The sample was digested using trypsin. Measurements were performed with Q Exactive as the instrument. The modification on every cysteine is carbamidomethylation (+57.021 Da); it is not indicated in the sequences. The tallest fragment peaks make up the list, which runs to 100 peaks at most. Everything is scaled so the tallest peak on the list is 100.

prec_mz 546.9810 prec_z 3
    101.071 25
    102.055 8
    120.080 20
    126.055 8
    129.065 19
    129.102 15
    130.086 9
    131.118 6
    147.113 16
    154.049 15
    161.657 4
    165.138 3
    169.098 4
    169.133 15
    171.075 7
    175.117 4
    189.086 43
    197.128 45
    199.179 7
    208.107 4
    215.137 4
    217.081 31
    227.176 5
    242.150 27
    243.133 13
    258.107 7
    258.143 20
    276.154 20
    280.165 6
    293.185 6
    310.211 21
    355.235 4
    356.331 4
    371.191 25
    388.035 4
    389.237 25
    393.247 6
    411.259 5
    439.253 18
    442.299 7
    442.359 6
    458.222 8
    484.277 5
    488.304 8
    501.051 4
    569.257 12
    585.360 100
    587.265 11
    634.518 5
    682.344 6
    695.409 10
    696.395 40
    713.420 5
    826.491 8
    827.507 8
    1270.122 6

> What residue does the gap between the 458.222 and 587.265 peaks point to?
Peak-to-peak difference 129.043; matches glutamate (E), residue mass 129.043.

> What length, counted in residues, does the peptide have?
Residue count: 15.

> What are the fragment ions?
585.360 (y5); 197.128 (int PV); 189.086 (a2); 696.395 (y6-NH3); 217.081 (b2); 242.150 (int LQ); 101.071 (imm(Q)); 389.237 (y3); 371.191 (int EIGA); 310.211 (int PVL); 258.143 (y2-H2O); 276.154 (y2); 129.065 (int GA); 439.253 (int PVLE); 147.113 (y1); 129.102 (y1-H2O); 169.133 (int PV-CO); 243.133 (int EI); 569.257 (b6-H2O); 587.265 (b6); 695.409 (y6-H2O); 130.086 (y1-NH3); 102.055 (imm(E)); 458.222 (b5); 488.304 (y4); 826.491 (y7); 199.179 (int LL-CO); 258.107 (int GAE); 682.344 (b7-H2O); 293.185 (y5(2+)); 227.176 (int LL); 713.420 (y6); 355.235 (int LLQ); 215.137 (int EI-CO)

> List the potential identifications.
1. SEIGAELLLQPVLEK - very strong

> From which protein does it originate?
Uncharacterized protein (HMPREF9195_01499, A0AA87TEI0, Treponema medium), residues 172 to 186.

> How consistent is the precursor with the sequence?
Calculation gives m/z 546.9819, hence an error of -1.7 ppm.

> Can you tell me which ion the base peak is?
That peak, m/z 585.360, is y5: the last 5 residues (PVLEK), charge 1+.